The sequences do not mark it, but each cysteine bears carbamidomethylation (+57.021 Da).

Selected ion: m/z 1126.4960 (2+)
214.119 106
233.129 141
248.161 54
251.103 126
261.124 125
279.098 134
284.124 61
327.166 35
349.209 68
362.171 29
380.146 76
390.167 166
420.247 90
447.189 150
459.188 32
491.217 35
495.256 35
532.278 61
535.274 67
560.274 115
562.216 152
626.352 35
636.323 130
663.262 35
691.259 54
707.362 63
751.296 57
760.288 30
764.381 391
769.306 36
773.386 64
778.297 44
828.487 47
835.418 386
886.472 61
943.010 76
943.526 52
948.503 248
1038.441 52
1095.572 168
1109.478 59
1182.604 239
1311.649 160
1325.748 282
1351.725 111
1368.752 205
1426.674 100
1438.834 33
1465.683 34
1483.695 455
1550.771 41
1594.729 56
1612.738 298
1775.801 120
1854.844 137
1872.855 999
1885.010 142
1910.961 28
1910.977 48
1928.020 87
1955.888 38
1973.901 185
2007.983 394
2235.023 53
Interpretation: N[+0.9840]YTPYEGDESFLAGATDATTK, 95%
Modifications: deamidation on N1
Elemental formula: C98H142N22O39
Mass error: -1.3 ppm
Intensity explained: 71%
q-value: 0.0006
Order not shown by the fragments: N1-Y2, T20-K21
Peaks accounted for: {"233.129": "internal PY-CO", "248.161": "y2+", "251.103": "a2+", "261.124": "internal PY", "279.098": "b2+", "349.209": "y3+", "362.171": "internal YTP", "380.146": "b3+", "390.167": "internal PYE", "420.247": "y4+", "447.189": "internal PYEG", "459.188": "b4-H2O+", "491.217": "internal TPYE", "535.274": "y5+", "562.216": "internal PYEGD", "636.323": "y6+", "691.259": "internal PYEGDE", "707.362": "y7+", "751.296": "b6-H2O+", "764.381": "y8+", "769.306": "b6+", "835.418": "y9+", "948.503": "y10+", "1095.572": "y11+", "1182.604": "y12+", "1311.649": "y13+", "1426.674": "y14+", "1465.683": "y15-H2O+", "1483.695": "y15+", "1594.729": "y16-H2O+", "1612.738": "y16+", "1775.801": "y17+", "1854.844": "y18-H2O+", "1872.855": "y18+", "1955.888": "y19-H2O+", "1973.901": "y19+"}

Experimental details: The sample was taken from Enterobacter cloacae. Conditions of this sample: strain: ATCC 23355; material: cell lysate; extract: streptavidin enrichment of click-labelled proteins. Enzyme used for proteolysis: trypsin. Measured on Q Exactive Plus. Where isotope peaks gave a fragment's charge, it was converted to its singly charged m/z.